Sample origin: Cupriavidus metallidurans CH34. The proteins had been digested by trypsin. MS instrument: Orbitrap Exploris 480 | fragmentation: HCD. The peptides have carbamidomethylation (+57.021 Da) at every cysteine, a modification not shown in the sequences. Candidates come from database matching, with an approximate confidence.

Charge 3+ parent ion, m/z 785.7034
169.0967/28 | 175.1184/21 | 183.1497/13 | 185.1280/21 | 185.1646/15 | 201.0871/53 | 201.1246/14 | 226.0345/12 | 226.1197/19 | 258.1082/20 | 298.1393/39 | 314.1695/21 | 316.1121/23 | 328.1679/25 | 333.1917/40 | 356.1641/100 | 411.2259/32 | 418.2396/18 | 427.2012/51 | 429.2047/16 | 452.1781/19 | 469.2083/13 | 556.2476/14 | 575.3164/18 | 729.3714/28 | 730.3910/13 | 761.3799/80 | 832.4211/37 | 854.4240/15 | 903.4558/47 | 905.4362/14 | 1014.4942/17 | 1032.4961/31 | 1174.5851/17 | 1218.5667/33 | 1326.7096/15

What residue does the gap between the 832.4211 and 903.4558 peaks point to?
The separation is 71.0347, consistent with alanine (A) at residue mass 71.0371.

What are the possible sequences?
- [-17.0265]-QMLAEGNPAELWEAAGEELWK	99%

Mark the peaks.
356.16 [b3] | 761.38 [y6] | 201.09 [int AE] | 427.20 [b4] | 903.46 [y8] | 333.19 [y2] | 298.14 [int PAE] | 832.42 [y7] | 1218.57 [y10] | 411.23 [int PAEL] | 1032.50 [y9] | 169.10 [int PA] | 328.17 [a3] | 316.11 [int GEE] | 185.13 [int LA] | 314.17 [int LAE] | 258.11 [int AEG] | 575.32 [y4] | 1014.49 [y9-H2O] | 556.25 [b5]

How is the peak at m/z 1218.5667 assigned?
The peak at m/z 1218.5667 comes from y10, that is, the last 10 residues (WEAAGEELWK), charge 1+.

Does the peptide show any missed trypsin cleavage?
No missed sites.